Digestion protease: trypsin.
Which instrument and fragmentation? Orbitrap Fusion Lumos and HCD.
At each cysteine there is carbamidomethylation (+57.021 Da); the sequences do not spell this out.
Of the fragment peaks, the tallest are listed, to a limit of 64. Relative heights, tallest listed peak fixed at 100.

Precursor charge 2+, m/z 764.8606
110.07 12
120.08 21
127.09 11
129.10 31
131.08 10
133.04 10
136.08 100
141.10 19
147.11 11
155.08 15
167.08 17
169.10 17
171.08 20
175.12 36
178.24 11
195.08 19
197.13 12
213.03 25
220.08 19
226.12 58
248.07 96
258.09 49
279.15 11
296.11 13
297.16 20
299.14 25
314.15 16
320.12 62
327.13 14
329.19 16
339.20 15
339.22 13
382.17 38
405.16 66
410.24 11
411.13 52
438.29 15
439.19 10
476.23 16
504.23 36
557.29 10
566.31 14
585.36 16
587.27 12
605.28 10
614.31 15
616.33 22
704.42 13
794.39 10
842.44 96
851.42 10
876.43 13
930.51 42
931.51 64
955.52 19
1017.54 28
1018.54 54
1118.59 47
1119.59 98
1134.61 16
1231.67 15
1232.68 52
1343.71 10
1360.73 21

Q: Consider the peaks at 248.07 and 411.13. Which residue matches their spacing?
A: A gap of 163.06 fits tyrosine (Y), residue mass 163.06.

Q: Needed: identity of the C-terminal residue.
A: The residue is lysine (K).

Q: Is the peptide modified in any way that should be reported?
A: Yes. What should be reported: a SILAC label on K12.

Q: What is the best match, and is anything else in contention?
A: SCYYLPCFVTSK(+4) [99%]

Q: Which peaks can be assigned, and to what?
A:
339.22: y3
438.29: y4
585.36: y5
842.44: y7
955.52: y8
1118.59: y9
248.07: b2
411.13: b3
220.08: a2
405.16: int. PCF
504.23: int. PCFV
605.28: int. PCFVT
120.08: immonium F
133.04: immonium C(cam)
136.08: immonium Y

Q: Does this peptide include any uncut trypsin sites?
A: No missed cleavages.

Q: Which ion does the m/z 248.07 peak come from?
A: m/z 248.07: b2, the first 2 residues (SC), charge 1+.